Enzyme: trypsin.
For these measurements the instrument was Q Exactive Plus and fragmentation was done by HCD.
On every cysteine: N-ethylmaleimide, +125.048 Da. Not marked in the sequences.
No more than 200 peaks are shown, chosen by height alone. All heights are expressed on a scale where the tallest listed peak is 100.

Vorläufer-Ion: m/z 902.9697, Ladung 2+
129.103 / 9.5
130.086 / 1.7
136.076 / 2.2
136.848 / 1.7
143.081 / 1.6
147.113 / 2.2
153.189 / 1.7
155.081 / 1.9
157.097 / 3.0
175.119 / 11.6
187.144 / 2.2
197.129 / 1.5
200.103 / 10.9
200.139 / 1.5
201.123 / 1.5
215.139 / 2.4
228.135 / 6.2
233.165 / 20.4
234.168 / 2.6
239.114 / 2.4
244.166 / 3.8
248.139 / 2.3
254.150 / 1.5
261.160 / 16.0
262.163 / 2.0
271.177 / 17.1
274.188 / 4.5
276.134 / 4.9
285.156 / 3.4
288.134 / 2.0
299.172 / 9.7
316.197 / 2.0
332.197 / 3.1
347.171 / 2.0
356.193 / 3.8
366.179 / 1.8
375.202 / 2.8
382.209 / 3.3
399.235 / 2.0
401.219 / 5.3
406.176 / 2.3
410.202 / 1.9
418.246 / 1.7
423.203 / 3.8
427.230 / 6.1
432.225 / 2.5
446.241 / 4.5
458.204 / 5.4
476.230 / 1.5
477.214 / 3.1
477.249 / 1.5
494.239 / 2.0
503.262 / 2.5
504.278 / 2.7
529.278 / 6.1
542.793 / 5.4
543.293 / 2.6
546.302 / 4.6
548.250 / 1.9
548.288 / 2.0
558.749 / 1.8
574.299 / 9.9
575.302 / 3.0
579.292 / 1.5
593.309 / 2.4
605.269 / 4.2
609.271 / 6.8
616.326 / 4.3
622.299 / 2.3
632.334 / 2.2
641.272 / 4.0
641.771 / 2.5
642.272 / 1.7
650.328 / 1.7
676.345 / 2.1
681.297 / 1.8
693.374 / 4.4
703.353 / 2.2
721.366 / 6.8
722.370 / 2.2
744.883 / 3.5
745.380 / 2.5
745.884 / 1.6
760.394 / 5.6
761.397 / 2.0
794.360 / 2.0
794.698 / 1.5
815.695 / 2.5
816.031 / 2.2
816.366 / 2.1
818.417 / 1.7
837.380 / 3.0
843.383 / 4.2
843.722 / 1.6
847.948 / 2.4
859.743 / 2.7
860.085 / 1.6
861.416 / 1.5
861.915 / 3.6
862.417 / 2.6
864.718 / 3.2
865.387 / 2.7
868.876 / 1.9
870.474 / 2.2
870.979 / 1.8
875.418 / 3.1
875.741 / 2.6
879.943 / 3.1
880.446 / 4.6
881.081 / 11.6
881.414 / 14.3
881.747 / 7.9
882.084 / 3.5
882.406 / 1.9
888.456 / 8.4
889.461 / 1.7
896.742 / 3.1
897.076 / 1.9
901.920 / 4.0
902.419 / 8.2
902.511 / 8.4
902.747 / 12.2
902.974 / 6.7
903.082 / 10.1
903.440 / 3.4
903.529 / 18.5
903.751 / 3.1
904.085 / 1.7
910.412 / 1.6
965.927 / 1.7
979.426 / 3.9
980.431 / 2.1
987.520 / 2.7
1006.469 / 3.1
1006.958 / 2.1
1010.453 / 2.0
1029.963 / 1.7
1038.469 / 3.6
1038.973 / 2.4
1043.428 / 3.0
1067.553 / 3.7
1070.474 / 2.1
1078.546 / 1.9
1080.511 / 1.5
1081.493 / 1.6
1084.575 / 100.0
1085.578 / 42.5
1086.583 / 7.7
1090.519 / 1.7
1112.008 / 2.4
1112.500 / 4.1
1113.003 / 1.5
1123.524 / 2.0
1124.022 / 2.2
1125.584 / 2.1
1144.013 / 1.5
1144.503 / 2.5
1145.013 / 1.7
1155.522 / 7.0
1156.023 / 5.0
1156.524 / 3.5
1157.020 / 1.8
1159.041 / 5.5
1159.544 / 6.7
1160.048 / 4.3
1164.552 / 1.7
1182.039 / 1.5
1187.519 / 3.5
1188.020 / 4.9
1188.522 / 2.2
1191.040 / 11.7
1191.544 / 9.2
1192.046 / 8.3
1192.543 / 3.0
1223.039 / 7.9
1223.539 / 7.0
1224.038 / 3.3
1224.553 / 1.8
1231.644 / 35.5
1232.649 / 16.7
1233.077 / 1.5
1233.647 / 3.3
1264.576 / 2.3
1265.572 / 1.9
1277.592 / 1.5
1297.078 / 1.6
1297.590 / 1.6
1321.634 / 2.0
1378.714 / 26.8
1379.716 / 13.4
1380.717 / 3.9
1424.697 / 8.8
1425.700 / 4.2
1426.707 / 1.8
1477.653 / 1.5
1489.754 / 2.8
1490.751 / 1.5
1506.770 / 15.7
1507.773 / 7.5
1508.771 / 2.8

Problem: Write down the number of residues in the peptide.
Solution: Peptide length = 16 residues.

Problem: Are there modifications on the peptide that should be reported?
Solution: None.

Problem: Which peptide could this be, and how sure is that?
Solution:
1. AAGVQFFPVQQQTEVR (firm)

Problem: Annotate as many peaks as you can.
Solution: {"129.103": "int GV-CO", "143.081": "b2", "157.097": "int GV", "175.119": "y1", "197.129": "int PV", "200.103": "b3", "200.139": "int VQ-CO", "228.135": "int VQ", "248.139": "int QF-CO", "271.177": "a4", "274.188": "y2", "276.134": "int QF", "285.156": "int GVQ", "299.172": "b4", "356.193": "int VQQ", "375.202": "int VQF", "399.235": "a5", "410.202": "b5-NH3", "423.203": "int QFF", "427.230": "b5", "432.225": "int GVQF", "504.278": "y4", "542.793": "y9++", "543.293": "y9++ 13C", "546.302": "a6", "574.299": "b6", "575.302": "b6 13C", "616.326": "y10++", "632.334": "y5", "693.374": "a7", "703.353": "b7-H2O", "721.366": "b7", "722.370": "b7 13C", "744.883": "y12-H2O++", "745.380": "y12-H2O++ 13C", "745.884": "y12-H2O++ 13C2", "760.394": "y6", "761.397": "y6 13C", "818.417": "b8", "888.456": "y7", "889.461": "y7 13C", "902.974": "precursor++", "987.520": "y8", "1067.553": "y9-NH3", "1084.575": "y9", "1085.578": "y9 13C", "1086.583": "y9 13C2", "1231.644": "y10", "1232.649": "y10 13C", "1233.647": "y10 13C2", "1378.714": "y11", "1379.716": "y11 13C", "1380.717": "y11 13C2", "1489.754": "y12-NH3", "1490.751": "y12-NH3 13C", "1506.770": "y12", "1507.773": "y12 13C", "1508.771": "y12 13C2"}